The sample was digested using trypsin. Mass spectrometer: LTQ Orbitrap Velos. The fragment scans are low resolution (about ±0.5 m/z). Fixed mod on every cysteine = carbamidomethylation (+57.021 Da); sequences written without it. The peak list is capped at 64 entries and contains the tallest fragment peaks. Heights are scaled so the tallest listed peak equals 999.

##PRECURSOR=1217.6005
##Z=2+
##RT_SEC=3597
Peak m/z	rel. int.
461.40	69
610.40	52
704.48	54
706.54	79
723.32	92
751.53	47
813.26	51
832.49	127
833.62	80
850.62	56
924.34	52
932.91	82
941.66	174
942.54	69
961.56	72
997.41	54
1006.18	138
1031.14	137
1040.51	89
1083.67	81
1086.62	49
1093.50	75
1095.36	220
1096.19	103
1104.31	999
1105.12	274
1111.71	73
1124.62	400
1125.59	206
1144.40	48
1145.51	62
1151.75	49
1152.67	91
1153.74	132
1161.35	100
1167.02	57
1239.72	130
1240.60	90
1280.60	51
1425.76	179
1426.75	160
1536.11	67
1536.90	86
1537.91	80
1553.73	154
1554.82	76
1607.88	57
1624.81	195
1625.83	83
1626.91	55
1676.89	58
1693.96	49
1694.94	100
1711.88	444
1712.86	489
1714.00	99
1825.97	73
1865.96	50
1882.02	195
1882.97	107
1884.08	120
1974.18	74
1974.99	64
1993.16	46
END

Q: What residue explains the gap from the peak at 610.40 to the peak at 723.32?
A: A gap of 112.92 fits leucine or isoleucine (L/I), residue mass 113.08.

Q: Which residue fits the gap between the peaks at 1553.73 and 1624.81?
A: A difference of 71.08 is observed; it matches alanine (A), residue mass 71.04.

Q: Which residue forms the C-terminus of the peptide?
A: Lysine, written K.

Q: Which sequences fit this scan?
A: INPVEGISAQWDYEKNEWKK
How sure: very strong
Lower-ranked matches: none

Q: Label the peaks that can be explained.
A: 1104.31 (y18 2+), 1712.86 (y13 iso1), 1711.88 (y13), 1124.62 (y8), 1125.59 (y8 iso1), 1882.02 (y15), 1624.81 (y12), 1425.76 (y10), 941.66 (y15 2+), 1426.75 (y10 iso1), 1553.73 (y11), 1006.18 (y16 2+), 1239.72 (y9), 832.49 (y6), 1882.97 (y15 iso1), 1161.35 (y19 2+), 723.32 (b7), 1240.60 (y9 iso1), 1625.83 (y12 iso1), 833.62 (y6 iso1), 706.54 (b7-NH3), 1554.82 (y11 iso1), 961.56 (y7), 461.40 (y3), 1607.88 (y12-NH3), 704.48 (y5), 610.40 (b6), 1693.96 (y13-H2O)

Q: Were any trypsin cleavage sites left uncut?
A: Number missed: 2, directly after K15 and K19.

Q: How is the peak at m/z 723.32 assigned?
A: The peak at m/z 723.32 is the ion b7, which here means the first 7 residues (INPVEGI), charge 1+.

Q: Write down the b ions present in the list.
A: b6 and b7.

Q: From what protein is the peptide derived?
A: Cytochrome c oxidase subunit 4 (COX4I1, A0A8V0XW68), residues 229 to 248; number of other genes with the same peptide: 1.